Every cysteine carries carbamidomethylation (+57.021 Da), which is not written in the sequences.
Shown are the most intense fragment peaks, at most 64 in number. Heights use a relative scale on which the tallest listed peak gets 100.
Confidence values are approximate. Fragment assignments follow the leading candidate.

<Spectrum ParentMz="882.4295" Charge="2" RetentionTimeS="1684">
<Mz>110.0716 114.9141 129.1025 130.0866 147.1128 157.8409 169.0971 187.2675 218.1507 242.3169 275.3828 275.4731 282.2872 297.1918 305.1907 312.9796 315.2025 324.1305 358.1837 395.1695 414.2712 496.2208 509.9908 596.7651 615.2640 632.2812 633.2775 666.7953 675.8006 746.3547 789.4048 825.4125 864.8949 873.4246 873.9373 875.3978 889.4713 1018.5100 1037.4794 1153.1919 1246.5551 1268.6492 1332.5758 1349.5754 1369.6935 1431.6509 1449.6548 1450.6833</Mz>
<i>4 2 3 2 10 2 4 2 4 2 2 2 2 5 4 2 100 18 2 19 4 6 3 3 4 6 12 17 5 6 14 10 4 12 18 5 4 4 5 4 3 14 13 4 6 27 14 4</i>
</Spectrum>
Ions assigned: 147.1128 y1, 218.1507 y2, 315.2025 y3, 414.2712 y4, 889.4713 y9, 1018.5100 y10, 1268.6492 y12, 1369.6935 y13, 789.4048 y15(2+), 324.1305 b3, 395.1695 b4, 496.2208 b5, 633.2775 b6, 746.3547 b7, 875.3978 b8, 596.7651 b11(2+), 632.2812 b12(2+), 675.8006 b13(2+), 1449.6548 b14, 129.1025 y1-H2O, 130.0866 y1-NH3, 297.1918 y3-H2O, 615.2640 b6-H2O, 1246.5551 b12-NH3, 1332.5758 b13-H2O, 666.7953 b13-H2O(2+), 1431.6509 b14-H2O, 873.4246 precursor-H2O(2+), 169.0971 int(PA), 110.0716 immonium H
Top hit: DAHATHLQ[+0.9840]STEASVPAK (prob. 99%)
Theoretical neutral mass: 1762.8486 Da; Mass error: -2.3 ppm; Observed mass: 1762.844 Da; Order not shown by the fragments: D1-A2, S9-E11

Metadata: Biological source: Homo sapiens. Digestion was done with trypsin. Peptide fragmentation: HCD.